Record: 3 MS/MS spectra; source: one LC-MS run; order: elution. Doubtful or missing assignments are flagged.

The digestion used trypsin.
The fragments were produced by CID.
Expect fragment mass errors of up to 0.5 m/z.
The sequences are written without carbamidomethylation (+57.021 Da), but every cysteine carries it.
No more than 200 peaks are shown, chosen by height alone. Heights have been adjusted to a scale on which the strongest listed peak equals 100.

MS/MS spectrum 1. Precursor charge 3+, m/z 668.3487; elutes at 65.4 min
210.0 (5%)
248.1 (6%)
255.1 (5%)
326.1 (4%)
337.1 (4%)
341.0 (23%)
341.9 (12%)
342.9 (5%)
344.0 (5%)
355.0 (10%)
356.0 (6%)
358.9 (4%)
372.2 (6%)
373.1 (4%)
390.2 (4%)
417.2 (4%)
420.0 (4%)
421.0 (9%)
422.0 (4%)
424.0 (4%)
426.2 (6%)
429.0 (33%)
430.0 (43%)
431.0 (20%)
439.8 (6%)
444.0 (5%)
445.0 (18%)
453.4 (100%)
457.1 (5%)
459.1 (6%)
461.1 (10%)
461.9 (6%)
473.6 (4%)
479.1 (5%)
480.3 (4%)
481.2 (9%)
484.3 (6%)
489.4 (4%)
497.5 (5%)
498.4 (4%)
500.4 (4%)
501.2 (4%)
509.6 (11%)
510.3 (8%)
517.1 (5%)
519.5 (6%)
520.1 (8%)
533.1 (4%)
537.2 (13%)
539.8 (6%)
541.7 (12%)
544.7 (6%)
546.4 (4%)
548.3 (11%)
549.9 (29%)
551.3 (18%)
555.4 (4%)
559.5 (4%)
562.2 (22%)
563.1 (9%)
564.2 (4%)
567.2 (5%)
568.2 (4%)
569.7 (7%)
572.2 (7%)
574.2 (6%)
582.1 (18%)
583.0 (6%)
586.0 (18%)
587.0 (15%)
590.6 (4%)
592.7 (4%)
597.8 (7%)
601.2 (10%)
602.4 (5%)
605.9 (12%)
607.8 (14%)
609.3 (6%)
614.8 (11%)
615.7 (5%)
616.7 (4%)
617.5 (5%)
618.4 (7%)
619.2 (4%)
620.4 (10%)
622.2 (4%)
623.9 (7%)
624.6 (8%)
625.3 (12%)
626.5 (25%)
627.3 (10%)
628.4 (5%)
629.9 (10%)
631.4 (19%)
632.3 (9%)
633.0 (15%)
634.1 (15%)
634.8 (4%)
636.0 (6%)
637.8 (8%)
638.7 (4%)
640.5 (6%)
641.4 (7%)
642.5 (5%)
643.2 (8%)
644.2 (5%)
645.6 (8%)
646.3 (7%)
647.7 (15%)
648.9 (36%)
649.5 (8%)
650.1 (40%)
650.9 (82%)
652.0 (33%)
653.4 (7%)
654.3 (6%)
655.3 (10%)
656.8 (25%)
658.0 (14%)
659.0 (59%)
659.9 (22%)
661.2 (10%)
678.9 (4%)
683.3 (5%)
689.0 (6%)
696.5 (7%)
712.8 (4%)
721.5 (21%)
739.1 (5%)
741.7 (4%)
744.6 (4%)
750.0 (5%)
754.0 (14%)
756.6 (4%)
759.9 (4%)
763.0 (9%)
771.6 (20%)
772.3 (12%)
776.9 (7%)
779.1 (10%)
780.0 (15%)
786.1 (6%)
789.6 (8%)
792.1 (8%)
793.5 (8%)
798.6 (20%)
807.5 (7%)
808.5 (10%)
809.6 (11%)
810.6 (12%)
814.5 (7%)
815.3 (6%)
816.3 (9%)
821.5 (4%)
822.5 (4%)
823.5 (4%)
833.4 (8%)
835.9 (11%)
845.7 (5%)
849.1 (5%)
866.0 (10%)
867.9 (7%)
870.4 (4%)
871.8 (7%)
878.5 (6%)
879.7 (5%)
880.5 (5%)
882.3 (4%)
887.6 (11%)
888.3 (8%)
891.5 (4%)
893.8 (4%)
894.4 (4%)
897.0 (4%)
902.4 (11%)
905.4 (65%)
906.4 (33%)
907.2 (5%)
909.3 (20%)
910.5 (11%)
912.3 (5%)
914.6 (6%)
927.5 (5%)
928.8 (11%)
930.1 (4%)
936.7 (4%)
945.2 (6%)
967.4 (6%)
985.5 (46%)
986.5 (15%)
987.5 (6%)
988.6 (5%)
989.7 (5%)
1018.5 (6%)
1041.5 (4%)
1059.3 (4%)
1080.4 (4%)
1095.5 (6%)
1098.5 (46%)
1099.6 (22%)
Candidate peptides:
1. IAAAVAEETELPFVTAENK, probability 99%
Calculated mass: 2002.0259 Da
Neutral mass: 2002.024 Da
Matched peaks: y(3) = 390.2 | y(5) = 562.2 | y(6) = 661.2 | y(7) = 808.5 | y(8) = 905.4 | y(8)^2 = 453.4 | y(9) = 1018.5 | y(13)^2 = 754.0 | y(14)^2 = 789.6 | b(5) = 426.2 | b(9)^2 = 429.0 | b(10) = 985.5 | b(11) = 1098.5 | b(11)^2 = 549.9 | b(14)^2 = 721.5 | b(15)-18^2 = 763.0 | y(5)+i = 563.1 | y(8)+i = 906.4 | b(10)+i = 986.5 | b(11)+i = 1099.6

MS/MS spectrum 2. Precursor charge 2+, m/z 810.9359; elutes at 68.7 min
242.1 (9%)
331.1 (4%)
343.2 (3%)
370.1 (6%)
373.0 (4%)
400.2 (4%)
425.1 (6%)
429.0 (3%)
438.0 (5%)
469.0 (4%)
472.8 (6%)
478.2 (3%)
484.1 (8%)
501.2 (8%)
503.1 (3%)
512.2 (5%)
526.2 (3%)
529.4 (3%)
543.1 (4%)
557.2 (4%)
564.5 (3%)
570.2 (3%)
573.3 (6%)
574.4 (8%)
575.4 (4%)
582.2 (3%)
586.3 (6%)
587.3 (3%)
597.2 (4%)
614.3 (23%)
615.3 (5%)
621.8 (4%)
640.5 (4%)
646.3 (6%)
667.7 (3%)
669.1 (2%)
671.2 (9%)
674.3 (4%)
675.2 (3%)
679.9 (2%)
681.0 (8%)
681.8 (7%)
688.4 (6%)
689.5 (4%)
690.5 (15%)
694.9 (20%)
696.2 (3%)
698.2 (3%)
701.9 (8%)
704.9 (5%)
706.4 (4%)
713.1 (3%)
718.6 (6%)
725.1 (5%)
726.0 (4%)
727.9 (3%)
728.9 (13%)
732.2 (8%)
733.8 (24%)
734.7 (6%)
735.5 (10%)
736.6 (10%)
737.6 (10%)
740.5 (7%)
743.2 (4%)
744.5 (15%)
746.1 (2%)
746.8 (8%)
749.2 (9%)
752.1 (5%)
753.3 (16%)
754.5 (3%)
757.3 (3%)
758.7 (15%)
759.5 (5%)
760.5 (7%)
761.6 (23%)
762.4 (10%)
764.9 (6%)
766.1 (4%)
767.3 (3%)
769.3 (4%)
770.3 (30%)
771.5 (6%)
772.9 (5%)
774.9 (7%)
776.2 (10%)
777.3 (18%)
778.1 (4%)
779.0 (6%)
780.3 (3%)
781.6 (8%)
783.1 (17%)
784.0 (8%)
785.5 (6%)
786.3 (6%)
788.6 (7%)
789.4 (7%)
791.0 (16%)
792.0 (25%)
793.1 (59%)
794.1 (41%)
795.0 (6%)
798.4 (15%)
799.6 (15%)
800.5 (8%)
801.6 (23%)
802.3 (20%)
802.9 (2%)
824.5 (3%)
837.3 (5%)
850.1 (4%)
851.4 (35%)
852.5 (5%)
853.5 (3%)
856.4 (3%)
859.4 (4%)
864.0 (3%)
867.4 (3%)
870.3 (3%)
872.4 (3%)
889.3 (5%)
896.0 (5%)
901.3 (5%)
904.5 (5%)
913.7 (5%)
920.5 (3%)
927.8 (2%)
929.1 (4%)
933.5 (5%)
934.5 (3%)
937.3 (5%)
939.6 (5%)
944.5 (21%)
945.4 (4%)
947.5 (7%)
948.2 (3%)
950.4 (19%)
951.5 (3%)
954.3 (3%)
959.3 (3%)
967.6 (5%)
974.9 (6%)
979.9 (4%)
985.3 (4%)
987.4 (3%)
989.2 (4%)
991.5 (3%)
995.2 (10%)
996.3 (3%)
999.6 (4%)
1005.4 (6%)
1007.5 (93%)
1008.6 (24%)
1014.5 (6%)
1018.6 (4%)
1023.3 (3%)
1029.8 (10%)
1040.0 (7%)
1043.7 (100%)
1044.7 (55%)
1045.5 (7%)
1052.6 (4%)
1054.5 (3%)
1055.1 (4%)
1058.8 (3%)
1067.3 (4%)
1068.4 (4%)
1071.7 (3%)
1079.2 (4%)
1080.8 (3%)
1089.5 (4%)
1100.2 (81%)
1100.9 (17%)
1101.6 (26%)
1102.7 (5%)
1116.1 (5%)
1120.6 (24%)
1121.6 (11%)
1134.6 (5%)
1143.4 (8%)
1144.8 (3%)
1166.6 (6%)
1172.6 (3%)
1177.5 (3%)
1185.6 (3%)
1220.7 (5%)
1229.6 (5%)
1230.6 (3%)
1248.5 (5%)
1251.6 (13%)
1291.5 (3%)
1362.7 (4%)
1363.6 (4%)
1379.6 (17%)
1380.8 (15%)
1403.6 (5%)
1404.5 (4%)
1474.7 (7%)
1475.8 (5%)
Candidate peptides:
1. LQQMLGVYDEILAK, probability 50%
2. LQQMIGVYDEILAK, probability 50%
Neutral mass: 1619.857 Da
Matched peaks under the best match: y(3) = 331.1 | y(5) = 573.3 | y(6) = 688.4 | y(7) = 851.4 | y(8) = 950.4 | y(9) = 1007.5 | y(10) = 1120.6 | y(11) = 1251.6 | y(12) = 1379.6 | y(12)^2 = 690.5 | b(2) = 242.1 | b(3) = 370.1 | b(4) = 501.2 | b(5) = 614.3 | b(6) = 671.2 | b(7) = 770.3 | b(10) = 1177.5 | b(12) = 1403.6 | b(13) = 1474.7 | y(12)-17 = 1362.7 | b(4)-17 = 484.1 | b(7)-17 = 753.3 | a(5) = 586.3 | b(5)+i = 615.3 | b(7)+i = 771.5 | y(7)+i = 852.5 | y(8)+i = 951.5 | y(9)+i = 1008.6 | y(10)+i = 1121.6 | y(12)-17+i = 1363.6 | y(12)+i = 1380.8 | b(12)+i = 1404.5 | b(13)+i = 1475.8

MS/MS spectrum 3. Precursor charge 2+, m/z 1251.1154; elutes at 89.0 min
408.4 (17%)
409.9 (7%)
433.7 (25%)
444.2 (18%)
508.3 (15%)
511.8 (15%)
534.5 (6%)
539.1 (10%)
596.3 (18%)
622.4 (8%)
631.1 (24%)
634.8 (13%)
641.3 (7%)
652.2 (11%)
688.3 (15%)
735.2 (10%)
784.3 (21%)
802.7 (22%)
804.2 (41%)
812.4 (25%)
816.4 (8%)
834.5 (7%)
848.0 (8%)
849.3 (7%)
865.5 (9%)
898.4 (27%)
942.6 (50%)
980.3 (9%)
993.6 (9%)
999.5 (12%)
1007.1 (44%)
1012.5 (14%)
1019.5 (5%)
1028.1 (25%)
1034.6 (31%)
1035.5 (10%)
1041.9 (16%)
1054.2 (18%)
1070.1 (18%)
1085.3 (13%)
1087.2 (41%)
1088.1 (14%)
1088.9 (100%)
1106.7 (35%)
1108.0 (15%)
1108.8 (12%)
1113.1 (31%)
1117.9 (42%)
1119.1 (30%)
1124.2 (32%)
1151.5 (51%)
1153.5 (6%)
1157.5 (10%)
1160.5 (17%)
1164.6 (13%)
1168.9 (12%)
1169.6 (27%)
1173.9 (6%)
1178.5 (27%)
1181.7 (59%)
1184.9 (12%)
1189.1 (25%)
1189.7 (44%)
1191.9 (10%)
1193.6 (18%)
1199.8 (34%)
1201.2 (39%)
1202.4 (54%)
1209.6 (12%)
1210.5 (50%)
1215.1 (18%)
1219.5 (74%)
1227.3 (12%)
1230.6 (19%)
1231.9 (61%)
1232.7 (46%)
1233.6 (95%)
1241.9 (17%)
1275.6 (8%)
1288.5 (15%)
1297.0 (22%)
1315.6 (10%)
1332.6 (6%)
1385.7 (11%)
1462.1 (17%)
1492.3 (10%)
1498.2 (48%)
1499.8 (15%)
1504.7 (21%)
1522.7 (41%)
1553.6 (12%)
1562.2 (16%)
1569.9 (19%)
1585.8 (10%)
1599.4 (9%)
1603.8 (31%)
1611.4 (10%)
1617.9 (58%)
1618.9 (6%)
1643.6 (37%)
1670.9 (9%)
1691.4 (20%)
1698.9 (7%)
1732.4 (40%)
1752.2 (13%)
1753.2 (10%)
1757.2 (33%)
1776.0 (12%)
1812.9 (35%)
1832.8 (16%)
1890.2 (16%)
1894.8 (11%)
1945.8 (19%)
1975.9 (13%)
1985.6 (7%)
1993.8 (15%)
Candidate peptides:
1. LGVGDNITNGDLYATVFENTLM[+15.9949]K, probability 90%
Calculated mass: 2500.2156 Da
Neutral mass: 2500.216 Da
Matched peaks: y(4) = 508.3 | y(5) = 622.4 | y(7) = 898.4 | y(14) = 1617.9 | y(16) = 1832.8 | y(17) = 1945.8 | b(15) = 1504.7 | b(16) = 1603.8 | b(19) = 1993.8 | b(14)-18 = 1385.7 | b(16)-18 = 1585.8 | b(19)-18 = 1975.9 | a(7) = 641.3 | b(12)-18 or y(10)-18 = 1151.5 | y(10) or b(12) = 1169.6 | b(13)-17 or y(11)-17 = 1315.6 | p-18^2 = 1241.9 | y(14)+i = 1618.9